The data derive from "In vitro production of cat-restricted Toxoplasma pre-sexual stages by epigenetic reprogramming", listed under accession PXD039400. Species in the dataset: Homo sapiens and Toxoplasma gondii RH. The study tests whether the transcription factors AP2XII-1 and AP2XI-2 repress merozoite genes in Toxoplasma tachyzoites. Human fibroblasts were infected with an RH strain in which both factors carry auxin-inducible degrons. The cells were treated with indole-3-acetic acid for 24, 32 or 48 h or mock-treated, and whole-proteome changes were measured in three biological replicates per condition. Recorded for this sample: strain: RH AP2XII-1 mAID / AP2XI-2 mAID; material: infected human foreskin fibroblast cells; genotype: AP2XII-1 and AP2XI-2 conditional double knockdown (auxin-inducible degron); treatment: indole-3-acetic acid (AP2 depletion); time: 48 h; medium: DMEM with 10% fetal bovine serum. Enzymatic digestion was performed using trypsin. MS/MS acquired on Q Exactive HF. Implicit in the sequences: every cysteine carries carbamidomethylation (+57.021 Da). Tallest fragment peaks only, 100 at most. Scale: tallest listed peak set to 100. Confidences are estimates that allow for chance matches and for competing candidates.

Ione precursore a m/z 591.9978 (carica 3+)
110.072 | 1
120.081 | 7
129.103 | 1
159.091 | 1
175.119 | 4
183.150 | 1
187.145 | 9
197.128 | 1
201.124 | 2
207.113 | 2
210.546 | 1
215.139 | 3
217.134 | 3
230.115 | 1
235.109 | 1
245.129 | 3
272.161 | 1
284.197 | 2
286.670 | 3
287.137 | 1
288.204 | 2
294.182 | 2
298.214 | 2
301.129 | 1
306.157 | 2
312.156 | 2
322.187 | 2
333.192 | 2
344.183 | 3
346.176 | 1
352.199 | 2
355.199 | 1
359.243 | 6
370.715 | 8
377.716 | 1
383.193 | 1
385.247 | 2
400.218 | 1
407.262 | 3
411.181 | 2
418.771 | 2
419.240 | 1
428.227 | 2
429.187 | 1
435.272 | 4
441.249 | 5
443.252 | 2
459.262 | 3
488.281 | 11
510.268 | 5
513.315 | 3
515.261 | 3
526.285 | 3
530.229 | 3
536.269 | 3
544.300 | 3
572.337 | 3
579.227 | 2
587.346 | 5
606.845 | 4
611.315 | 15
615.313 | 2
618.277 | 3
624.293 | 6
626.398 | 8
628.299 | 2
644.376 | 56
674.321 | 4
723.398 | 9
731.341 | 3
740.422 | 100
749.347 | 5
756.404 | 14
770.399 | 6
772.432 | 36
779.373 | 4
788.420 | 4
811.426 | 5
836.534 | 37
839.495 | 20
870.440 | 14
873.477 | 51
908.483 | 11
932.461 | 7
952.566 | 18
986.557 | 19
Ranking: {"TLEVTPFLTQGVEALR": "near certain, 99%"}
Modified residues: none; Precursor mass error: +2.4 ppm; Precursor neutral mass: 1772.972 Da
Ions assigned:
y1 +R	175.119
y2 +L	288.204
y3 +A	359.243
y4 +E	488.281
y5 +V	587.346
y5++	294.182
y6 +G	644.376
y7 +Q	772.432
y8 +T	873.477
y9 +L	986.557
b2 +TL	215.139
b3 +E	344.183
b4 +V	443.252
b5 +T	544.300
b7 +PF	788.420
y7-H2O++	377.716
y11-H2O++	606.845
b2-H2O	197.128
b5-H2O	526.285
b7-H2O	770.399
a2	187.145
internal-TQG	287.137
internal-TPF	346.176
internal-LTQG	400.218
internal-TPFL	459.262
imm F	120.081